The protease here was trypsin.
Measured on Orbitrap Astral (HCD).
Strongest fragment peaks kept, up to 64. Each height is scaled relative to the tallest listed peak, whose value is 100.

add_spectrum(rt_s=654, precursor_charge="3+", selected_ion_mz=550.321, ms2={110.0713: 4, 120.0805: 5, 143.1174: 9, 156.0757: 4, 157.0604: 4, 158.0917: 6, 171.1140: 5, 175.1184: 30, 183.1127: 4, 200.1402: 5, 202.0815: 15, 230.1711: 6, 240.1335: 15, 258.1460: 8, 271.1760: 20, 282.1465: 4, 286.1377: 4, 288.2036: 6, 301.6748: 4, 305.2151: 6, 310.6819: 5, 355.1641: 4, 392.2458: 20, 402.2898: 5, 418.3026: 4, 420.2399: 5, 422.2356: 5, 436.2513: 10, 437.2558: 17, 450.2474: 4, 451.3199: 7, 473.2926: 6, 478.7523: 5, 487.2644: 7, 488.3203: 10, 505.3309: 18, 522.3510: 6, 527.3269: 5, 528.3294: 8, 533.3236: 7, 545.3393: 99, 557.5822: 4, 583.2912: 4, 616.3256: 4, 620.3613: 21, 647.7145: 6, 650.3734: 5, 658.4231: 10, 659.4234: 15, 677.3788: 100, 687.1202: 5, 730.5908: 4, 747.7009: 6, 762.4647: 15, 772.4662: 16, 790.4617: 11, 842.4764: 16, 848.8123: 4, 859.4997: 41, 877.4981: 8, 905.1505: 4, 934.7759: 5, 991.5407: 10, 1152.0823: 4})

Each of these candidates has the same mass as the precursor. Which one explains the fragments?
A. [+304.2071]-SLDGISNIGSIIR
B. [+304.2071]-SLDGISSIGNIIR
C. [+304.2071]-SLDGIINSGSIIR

A

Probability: 0.99
Marked peaks: 677.38 -> b_4, 545.34 -> y_5, 859.50 -> y_8, 175.12 -> y_1, 620.36 -> b_3, 271.18 -> y_2-NH3, 392.25 -> b_1, 505.33 -> b_2, 772.47 -> y_7, 842.48 -> y_8-NH3, 202.08 -> int SN, 240.13 -> int GIS-H2O, 762.46 -> a_5, 790.46 -> b_5, 658.42 -> y_6, 991.54 -> b_7, 488.32 -> y_4, 143.12 -> int GI-CO, 258.15 -> int GIS, 877.50 -> b_6, 305.22 -> cleaved tag, 288.20 -> y_2, 158.09 -> y_1-NH3, 171.11 -> int GI, 527.33 -> y_5-H2O, 286.14 -> int LDG